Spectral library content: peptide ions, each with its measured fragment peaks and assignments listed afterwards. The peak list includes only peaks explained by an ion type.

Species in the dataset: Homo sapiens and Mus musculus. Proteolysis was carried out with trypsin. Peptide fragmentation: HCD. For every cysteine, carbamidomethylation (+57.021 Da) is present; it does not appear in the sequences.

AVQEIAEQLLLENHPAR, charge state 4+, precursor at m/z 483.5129
110.071, 36% <Imm-H> | 143.117, 100% <a2>
169.097, 31% <internal PA> | 171.112, 30% <b2>
175.118, 34% <y1> | 199.181, 21% <internal LL-CO>
227.177, 21% <internal LL> | 240.099, 24% <internal QE-H2O>
242.148, 20% <internal QL> | 258.106, 36% <internal QE>
297.657, 26% <y5 2+> | 299.173, 33% <b3>
343.208, 57% <y3> | 353.178, 29% <y6-H2O 2+>
418.722, 60% <y7 2+> | 475.261, 52% <y8 2+>
480.269, 22% <y4> | 531.806, 28% <y9 2+>
577.289, 22% <y5-NH3> | 587.329, 28% <y10-NH3 2+>
594.311, 42% <y5> | 723.356, 37% <y6>
836.433, 45% <y7>
Assignment confidence: almost certain, 99%

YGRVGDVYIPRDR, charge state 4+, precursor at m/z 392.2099
112.087, 3% <Imm-R-NH3> | 136.075, 100% <Imm-Y>
175.118, 17% <y1> | 272.154, 7% <y4 2+>
370.219, 3% <internal GRVG> | 374.208, 3% <internal YIP>
410.228, 14% <y6 2+> | 459.760, 17% <y7 2+>
468.256, 85% <y12 3+> | 526.275, 6% <y4-NH3>
543.302, 3% <y4> | 545.784, 4% <y9 2+>
595.315, 3% <y10 2+> | 648.317, 6% <b6>
747.381, 8% <b7>
Assignment confidence: almost certain, 99%

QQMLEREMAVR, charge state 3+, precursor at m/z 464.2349
112.087, 5% <Imm-R-NH3> | 158.093, 6% <y1-NH3>
171.113, 5% <internal AV> | 175.119, 31% <y1>
239.115, 8% <b2-H2O> | 240.097, 19% <b2-NH3>
345.226, 9% <y3> | 381.210, 21% <y6 2+>
436.723, 9% <y7-H2O 2+> | 445.729, 49% <y7 2+>
458.232, 100% <parent-H2O 3+> | 476.264, 8% <y4>
502.271, 59% <y8 2+> | 550.255, 5% <b9-H2O 2+>
559.284, 5% <y9-NH3 2+> | 567.791, 92% <y9 2+>
605.311, 10% <y5> | 623.308, 18% <y10-NH3 2+>
631.823, 13% <y10 2+> | 873.429, 4% <y7-NH3>
Assignment confidence: almost certain, 99%

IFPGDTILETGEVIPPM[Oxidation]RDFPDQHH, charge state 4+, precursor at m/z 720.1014
110.071, 32% <Imm-H> | 120.081, 54% <Imm-F>
156.076, 39% <y1> | 159.077, 11% <internal TG>
187.071, 13% <internal GE> | 199.180, 8% <internal IL-CO>
211.144, 8% <internal IP> | 215.140, 8% <internal TI>
227.177, 10% <internal IL> | 233.164, 46% <a2>
261.160, 27% <b2> | 270.110, 13% <internal PGD>
286.141, 10% <internal GEV> | 288.119, 7% <internal ETG>
421.198, 7% <y3> | 464.875, 14% <y11 3+>
484.240, 13% <internal PGDTI> | 597.327, 17% <internal PGDTIL>
633.282, 10% <y5> | 664.809, 35% <y11-CH4SO 2+>
696.809, 100% <y11 2+> | 726.371, 15% <b7-H2O>
744.387, 10% <b7> | 753.347, 25% <y12 2+>
802.893, 8% <y13 2+> | 803.390, 12% <y13 2+ M+1>
867.422, 13% <y14 2+> | 895.925, 15% <y15 2+>
914.444, 10% <y16-CH4SO 2+> | 946.448, 11% <y16 2+>
1010.961, 8% <y17 2+> | 1067.509, 10% <y18 2+>
1392.638, 11% <y11>
Assignment confidence: almost certain, 99%

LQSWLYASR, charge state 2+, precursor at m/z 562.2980
136.075, 79% <Imm-Y> | 175.119, 6% <y1>
214.156, 4% <a2> | 225.123, 11% <b2-NH3>
242.150, 17% <b2> | 245.124, 2% <y2-NH3>
329.182, 3% <b3> | 333.187, 7% <y3>
496.251, 20% <y4> | 609.337, 17% <y5>
795.409, 23% <y6> | 882.445, 100% <y7>
993.483, 14% <y8-NH3> | 1010.503, 6% <y8>
Assignment confidence: almost certain, 99%